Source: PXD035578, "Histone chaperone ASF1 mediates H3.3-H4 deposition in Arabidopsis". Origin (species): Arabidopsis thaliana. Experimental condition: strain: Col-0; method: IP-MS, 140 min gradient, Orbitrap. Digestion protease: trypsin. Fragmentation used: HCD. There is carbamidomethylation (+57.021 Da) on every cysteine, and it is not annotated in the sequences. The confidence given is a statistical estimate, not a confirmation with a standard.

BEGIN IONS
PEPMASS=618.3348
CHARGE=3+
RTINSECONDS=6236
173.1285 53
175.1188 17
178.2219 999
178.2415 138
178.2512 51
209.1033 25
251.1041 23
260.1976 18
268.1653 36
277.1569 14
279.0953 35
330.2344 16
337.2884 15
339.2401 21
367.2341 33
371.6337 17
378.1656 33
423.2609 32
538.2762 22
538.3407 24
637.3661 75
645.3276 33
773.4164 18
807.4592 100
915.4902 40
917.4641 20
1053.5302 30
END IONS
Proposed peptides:
#1 AAKPGLVYDMGIVDYIK (confidence 0.90)
Mass error: +1.1 ppm
Explained intensity: 17%
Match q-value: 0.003
Order not shown by the fragments: A1-L6, V7-Y8, G11-I12, V13-D14, I16-K17
Ions assigned:
y2 260.1976
y3 423.2609
b6 538.3407
y5 637.3661
y7 807.4592
b9 915.4902
y9 1053.5302